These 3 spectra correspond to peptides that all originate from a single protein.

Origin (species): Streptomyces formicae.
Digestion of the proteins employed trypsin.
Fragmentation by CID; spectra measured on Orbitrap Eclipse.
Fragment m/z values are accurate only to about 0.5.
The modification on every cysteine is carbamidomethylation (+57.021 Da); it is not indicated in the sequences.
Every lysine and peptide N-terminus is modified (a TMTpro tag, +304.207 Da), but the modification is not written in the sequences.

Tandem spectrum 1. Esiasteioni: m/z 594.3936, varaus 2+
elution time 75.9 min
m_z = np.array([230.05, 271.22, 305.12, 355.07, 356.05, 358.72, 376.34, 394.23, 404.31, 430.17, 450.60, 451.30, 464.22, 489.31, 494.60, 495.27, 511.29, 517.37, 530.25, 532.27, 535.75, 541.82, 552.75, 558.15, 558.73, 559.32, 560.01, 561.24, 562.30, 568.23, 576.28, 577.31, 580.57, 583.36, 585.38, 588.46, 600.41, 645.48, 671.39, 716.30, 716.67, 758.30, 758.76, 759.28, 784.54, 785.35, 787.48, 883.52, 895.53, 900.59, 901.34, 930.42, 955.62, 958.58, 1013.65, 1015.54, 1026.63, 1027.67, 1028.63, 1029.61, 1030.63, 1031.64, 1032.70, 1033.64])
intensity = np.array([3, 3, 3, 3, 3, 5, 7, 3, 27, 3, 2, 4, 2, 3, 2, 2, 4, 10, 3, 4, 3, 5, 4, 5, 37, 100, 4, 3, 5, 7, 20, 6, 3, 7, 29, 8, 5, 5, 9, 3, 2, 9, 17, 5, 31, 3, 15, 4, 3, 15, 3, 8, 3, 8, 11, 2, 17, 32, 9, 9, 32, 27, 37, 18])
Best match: VLAGAAILR (0.99)
Annotation: 271.22 (y2-NH3); 376.34 (a1); 404.31 (b1); 489.31 (a2); 517.37 (b2); 583.36 (y6-NH3); 585.38 (parent-H2O++); 588.46 (b3); 600.41 (y6); 645.48 (b4); 671.39 (y7); 784.54 (y8); 785.35 (y8 isotope); 787.48 (b6); 900.59 (b7); 1013.65 (b8)

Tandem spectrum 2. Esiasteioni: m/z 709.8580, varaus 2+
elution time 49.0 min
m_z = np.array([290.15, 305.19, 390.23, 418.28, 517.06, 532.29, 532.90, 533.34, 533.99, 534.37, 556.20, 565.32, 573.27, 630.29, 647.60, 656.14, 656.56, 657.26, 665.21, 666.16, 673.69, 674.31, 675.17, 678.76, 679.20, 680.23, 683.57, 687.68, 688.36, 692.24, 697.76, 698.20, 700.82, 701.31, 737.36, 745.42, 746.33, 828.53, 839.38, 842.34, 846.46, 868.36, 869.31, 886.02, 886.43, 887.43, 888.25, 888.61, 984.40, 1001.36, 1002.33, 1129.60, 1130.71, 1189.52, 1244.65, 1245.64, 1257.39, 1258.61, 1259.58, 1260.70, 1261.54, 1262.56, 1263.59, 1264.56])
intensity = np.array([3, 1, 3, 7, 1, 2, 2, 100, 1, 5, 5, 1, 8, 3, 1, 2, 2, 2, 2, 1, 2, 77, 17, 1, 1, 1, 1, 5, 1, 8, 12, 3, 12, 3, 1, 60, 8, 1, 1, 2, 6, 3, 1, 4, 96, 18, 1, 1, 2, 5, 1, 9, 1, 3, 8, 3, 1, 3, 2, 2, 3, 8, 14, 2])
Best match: LDPDTPGEDR (0.99)
Annotation: 290.15 (y2); 390.23 (a1); 418.28 (b1); 533.34 (b2); 556.20 (y5-NH3); 573.27 (y5); 630.29 (b3); 657.26 (y6-NH3); 674.31 (y6); 675.17 (y6 isotope); 700.82 (parent-H2O++); 745.42 (b4); 746.33 (b4 isotope); 846.46 (b5); 868.36 (y8-H2O); 886.43 (y8); 887.43 (y8 isotope); 1001.36 (y9); 1002.33 (y9 isotope); 1129.60 (b8); 1130.71 (b8 isotope); 1244.65 (b9); 1245.64 (b9 isotope)

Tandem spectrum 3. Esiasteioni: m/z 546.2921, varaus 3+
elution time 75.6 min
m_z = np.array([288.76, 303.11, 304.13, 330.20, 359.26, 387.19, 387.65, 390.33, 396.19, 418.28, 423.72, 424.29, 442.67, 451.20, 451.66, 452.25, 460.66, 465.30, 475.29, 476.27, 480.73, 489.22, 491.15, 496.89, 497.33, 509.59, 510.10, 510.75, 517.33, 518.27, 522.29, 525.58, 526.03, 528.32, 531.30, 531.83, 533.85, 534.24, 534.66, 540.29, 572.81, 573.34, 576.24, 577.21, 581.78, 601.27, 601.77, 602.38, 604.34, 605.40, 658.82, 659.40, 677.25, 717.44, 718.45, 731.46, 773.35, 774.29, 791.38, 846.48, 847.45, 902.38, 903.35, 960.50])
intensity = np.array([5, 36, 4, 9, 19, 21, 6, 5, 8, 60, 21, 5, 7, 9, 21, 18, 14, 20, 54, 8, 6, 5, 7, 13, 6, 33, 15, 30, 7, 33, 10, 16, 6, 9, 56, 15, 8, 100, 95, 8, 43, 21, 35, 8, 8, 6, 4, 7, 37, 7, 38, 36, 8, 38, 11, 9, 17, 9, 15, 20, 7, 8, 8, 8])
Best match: WLLENTTGDQR (0.99)
Annotation: 288.76 (y5++); 303.11 (y2); 330.20 (y6-H2O++); 387.19 (y7-H2O++); 396.19 (y7++); 418.28 (y3); 451.66 (y8-H2O++); 460.66 (y8++); 475.29 (y4); 476.27 (y4 isotope); 480.73 (b5++); 491.15 (b1); 517.33 (y9++); 522.29 (b6-H2O++); 531.30 (b6++); 540.29 (parent-H2O+++); 572.81 (b7-H2O++); 576.24 (y5); 577.21 (y5 isotope); 581.78 (b7++); 601.27 (b8-H2O++); 604.34 (b2); 605.40 (b2 isotope); 658.82 (b9-H2O++); 677.25 (y6); 717.44 (b3); 718.45 (b3 isotope); 773.35 (y7-H2O); 774.29 (y7-H2O isotope); 791.38 (y7); 846.48 (b4); 847.45 (b4 isotope); 902.38 (y8-H2O); 960.50 (b5)

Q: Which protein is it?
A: Beta-lactamase (KY5_5681c, A0A291QG68).

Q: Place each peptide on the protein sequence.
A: VLAGAAILR (86-94), WLLENTTGDQR (223-233), LDPDTPGEDR (279-288).

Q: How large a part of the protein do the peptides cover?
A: Of the 302 residues in the protein, the peptides cover 30, or 10%.